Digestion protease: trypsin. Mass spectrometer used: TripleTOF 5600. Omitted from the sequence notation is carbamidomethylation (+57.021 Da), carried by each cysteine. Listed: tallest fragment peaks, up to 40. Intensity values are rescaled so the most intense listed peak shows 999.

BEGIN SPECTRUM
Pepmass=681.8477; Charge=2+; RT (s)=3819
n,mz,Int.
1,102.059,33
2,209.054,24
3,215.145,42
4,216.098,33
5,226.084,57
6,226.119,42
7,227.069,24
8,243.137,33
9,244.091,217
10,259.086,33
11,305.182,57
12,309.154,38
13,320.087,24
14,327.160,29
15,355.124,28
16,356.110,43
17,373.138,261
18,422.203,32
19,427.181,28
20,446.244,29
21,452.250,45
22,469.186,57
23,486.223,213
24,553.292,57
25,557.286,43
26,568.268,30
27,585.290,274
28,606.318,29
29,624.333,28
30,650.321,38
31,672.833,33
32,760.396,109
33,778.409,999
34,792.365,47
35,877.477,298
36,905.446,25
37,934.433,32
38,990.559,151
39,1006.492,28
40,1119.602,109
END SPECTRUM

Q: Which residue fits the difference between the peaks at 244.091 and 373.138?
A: Here the gap is 129.047, a match for glutamate (E) with its residue mass of 129.043.

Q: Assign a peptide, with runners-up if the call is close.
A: {"NEELVPGATFTGK": "very high"}

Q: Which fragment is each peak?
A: a2 (216.098); b2-H2O (226.084); PGA internal (226.119); b2-NH3 (227.069); b2 (244.091); y3 (305.182); b3-H2O (355.124); b3-NH3 (356.110); b3 (373.138); y4 (452.250); b4-NH3 (469.186); b4 (486.223); y5 (553.292); b5-NH3 (568.268); b5 (585.290); y6-H2O (606.318); y6 (624.333); precursor-H2O++ (672.833); y8-H2O (760.396); y8 (778.409); y9 (877.477); y10 (990.559); y11 (1119.602)